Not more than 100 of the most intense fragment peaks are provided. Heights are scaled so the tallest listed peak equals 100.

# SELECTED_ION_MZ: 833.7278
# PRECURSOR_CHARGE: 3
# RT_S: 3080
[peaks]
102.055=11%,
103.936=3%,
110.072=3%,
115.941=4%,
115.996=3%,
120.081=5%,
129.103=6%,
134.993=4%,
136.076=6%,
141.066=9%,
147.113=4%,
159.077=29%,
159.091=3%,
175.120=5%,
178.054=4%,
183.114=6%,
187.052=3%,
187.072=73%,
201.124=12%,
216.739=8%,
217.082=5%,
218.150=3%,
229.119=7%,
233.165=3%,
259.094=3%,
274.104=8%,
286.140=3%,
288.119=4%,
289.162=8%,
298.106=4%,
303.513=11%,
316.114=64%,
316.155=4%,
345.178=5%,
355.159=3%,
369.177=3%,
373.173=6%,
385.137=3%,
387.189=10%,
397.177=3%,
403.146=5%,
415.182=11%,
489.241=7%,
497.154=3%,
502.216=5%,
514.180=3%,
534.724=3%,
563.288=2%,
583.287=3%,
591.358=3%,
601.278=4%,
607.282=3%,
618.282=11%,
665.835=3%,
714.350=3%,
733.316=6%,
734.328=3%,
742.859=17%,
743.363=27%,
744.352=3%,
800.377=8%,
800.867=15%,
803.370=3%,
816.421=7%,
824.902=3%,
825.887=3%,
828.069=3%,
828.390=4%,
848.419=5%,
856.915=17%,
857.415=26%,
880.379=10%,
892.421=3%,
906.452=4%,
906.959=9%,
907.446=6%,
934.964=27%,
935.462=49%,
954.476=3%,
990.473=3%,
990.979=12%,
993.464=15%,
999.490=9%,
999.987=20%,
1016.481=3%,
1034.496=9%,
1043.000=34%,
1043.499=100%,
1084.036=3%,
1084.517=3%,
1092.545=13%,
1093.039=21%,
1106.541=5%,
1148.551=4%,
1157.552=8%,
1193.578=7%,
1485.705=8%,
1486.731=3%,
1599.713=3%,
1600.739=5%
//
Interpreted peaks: 175.120 [y1 +R]; 289.162 [y2 +N]; 489.241 [y4 +AE]; 618.282 [y5 +E]; 733.316 [y6 +D]; 880.379 [y7 +F]; 993.464 [y8 +I]; 1106.541 [y9 +I]; 1193.578 [y10 +S]; 714.350 [y12^2 +PH]; 742.859 [y13^2 +G]; 800.377 [y14^2 +D]; 856.915 [y15^2 +I]; 906.452 [y16^2 +V]; 934.964 [y17^2 +G]; 999.490 [y18^2 +E]; 1043.000 [y19^2 +S]; 1092.545 [y20^2 +V]; 187.072 [b2 +GE]; 316.114 [b3 +E]; 415.182 [b4 +V]; 502.216 [b5 +S]; 990.473 [y18-H2O^2]; 990.979 [y18-NH3^2]; 1034.496 [y19-NH3^2]; 1084.036 [y20-NH3^2]; 1148.551 [y21-NH3^2]; 298.106 [b3-H2O]; 397.177 [b4-H2O]; 159.077 [a2]; 288.119 [a3]; 387.189 [a4]; 183.114 [int(SI-H2O)]; 201.124 [int(SI)]; 217.082 [int(SE)]; 229.119 [int(EV)]; 259.094 [int(EE)]; 274.104 [int(SEG)]; 286.140 [int(EGV)]; 373.173 [int(VSEG)]; 102.055 [Imm-E]; 110.072 [Imm-H]; 120.081 [Imm-F]; 743.363 [y13^2 iso1]; 857.415 [y15^2 iso1]; 906.959 [y16^2 iso1]; 935.462 [y17^2 iso1]; 999.987 [y18^2 iso1]; 1093.039 [y20^2 iso1]
Candidate peptides:
* GEEVSEGVIDGPHSIIFDEAENR (prob. 99%)
Elemental formula: C106H163N29O41 | Error: +2.2 ppm | Neutral mass: 2498.162 Da | Residues the ladder does not order: G1-E2, P12-H13, A20-E21

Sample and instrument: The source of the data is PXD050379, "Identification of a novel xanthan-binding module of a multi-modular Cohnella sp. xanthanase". The analysed material came from Cohnella sp. The sample: strain: 56 VKM B-36720; genome: JAZDQE000000000; material: culture supernatant (secretome); extract: in-gel tryptic digest. The peptides come from proteins digested with trypsin. Acquisition details: instrument Q Exactive HF, fragmentation HCD.